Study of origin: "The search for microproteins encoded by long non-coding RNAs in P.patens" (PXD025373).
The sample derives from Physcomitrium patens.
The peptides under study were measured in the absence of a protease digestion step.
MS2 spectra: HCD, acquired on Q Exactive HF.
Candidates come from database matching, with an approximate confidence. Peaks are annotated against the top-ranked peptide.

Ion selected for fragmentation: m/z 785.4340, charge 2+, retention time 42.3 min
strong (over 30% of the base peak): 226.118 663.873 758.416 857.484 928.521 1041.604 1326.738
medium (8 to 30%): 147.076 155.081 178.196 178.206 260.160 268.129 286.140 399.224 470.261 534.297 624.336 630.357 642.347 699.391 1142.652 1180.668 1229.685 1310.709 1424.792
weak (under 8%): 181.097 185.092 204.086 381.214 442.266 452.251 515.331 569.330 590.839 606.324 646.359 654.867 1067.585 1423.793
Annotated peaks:
147.076: y(1)
260.160: y(2)
515.331: y(4)
630.357: y(5)
758.416: y(6)
857.484: y(7)
928.521: y(8)
1041.604: y(9)
1142.652: y(10)
1229.685: y(11)
1326.738: y(12)
663.873: y(12) 2+
699.391: y(13) 2+
642.347: b(7)
606.324: b(12) 2+
1310.709: b(13)
1423.793: b(14)
654.867: y(12)-H2O 2+
155.081: b(2)-H2O
226.118: b(3)-H2O
624.336: b(7)-H2O
185.092: internal PS
268.129: internal PST-H2O
286.140: internal PST
399.224: internal PSTL
470.261: internal PSTLA
569.330: internal PSTLAV
1424.792: b(14) isotope
Assignment: ATAPSTLAVQDRVLQ [99%]
Modifications: none
Elemental formula: C67H116N20O23
Share of listed intensity explained: 86%
Backbone bonds with an ion: 13 of 14
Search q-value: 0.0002
From protein: Rhodanese domain-containing protein (LOC112282921, A0A7I4DPW0)
Protein positions: 679-693
Taxon: Physcomitrium patens
Measured neutral mass: 1568.853 Da